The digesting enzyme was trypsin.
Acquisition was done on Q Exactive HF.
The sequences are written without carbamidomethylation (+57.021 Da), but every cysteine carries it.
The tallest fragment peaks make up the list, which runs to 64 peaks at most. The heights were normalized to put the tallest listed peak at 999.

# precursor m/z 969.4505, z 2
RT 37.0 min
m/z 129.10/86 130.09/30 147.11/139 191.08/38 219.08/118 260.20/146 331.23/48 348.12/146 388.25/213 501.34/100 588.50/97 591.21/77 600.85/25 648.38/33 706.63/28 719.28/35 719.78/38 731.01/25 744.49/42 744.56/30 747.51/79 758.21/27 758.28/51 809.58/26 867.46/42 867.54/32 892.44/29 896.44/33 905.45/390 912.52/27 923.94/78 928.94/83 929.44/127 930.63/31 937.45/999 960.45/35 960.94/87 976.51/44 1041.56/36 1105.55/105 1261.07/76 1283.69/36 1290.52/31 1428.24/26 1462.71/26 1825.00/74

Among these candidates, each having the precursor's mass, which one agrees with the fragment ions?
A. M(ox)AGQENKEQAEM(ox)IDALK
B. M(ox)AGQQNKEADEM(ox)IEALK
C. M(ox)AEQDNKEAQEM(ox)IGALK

It's C: M(ox)AEQDNKEAQEM(ox)IGALK. b and y ions matched to peaks: 4 for A, 4 for B and 14 for C.

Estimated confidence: 0.99
Assigned peaks:
y1 147.11
y2 260.20
y3 331.23
y4 388.25
y5 501.34
y6 648.38
y9 976.51
y10 1105.55
y13 1462.71
b2 219.08
b3 348.12
b5 591.21
b11 1290.52
b12 2+ 719.28
y1-H2O 129.10
y1-NH3 130.09
y10-CH4SO 1041.56
y12-CH4SO 1283.69
a2 191.08
p-CH4SO 2+ 937.45
p-H2O 2+ 960.45
p-NH3 2+ 960.94
b12 2+ isotope 719.78